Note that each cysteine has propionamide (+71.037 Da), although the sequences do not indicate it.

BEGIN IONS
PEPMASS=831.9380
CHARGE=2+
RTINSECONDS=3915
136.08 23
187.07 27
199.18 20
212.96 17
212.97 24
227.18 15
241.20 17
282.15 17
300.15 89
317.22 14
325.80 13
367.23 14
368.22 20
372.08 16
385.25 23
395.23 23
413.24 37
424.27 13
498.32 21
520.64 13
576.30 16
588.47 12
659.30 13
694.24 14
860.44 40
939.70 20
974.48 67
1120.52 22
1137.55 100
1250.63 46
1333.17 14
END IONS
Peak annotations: 136.08 imm. Y | 187.07 b2 | 199.18 int(LL-CO) | 227.18 int(LL) | 282.15 b3-H2O | 300.15 b3 | 317.22 y3 | 385.25 a4 | 395.23 b4-H2O | 413.24 b4 | 860.44 y8 | 974.48 y9 | 1120.52 y10-NH3 | 1137.55 y10 | 1250.63 y11
Likeliest peptide: EGLLLYNSENNVGLK
P(correct): 99%
Could also be: -
Mass error: -0.6 ppm
Cleavages seen: 7 of 14
Protein: Tetraspanin (TSPAN9, A0A3Q1LXV0)
Organism: Bos taurus
Precursor neutral mass: 1661.861 Da

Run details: Origin (species): Bos taurus. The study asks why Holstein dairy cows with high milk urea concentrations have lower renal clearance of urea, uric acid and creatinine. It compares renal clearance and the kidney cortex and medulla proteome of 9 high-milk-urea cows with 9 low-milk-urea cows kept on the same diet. Experimental condition: strain: German Holstein; material: kidney cortex and medulla; medium: total mixed ration, 15% crude protein. Proteins were subjected to digestion with trypsin. Spectra were acquired on Q Exactive HF.